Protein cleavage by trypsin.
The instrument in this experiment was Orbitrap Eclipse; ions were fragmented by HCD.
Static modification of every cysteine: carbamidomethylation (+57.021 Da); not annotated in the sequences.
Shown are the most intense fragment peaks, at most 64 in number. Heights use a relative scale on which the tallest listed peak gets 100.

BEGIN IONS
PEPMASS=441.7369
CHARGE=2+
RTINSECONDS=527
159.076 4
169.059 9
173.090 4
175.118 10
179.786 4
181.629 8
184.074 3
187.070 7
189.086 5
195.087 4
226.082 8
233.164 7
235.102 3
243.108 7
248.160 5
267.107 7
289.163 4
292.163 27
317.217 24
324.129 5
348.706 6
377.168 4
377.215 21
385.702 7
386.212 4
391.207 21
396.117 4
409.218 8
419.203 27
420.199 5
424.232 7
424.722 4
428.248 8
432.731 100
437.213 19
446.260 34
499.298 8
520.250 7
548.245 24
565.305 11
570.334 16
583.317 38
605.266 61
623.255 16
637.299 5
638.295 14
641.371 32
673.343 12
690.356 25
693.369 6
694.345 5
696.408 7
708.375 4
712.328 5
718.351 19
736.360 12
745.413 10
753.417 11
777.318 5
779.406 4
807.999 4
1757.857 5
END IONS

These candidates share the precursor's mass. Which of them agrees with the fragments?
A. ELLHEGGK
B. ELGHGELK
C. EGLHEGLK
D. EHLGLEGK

Answer: C, EGLHEGLK.

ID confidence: 0.99
Ions assigned: a2 = 159.08, b2-18 = 169.06, b2 = 187.07, internal HE = 267.11, y5^2 = 292.16, y3 = 317.22, internal HEG = 324.13, y6^2 = 348.71, y7^2 = 377.22, a4 = 409.22, b4-18 = 419.20, y4-18 = 428.25, precursor-18^2 = 432.73, b4 = 437.21, y4 = 446.26, b5-18 = 548.25, y5-18 = 565.31, y5 = 583.32, b6-18 = 605.27, y6 = 696.41, b7-18 = 718.35, b7 = 736.36, y7 = 753.42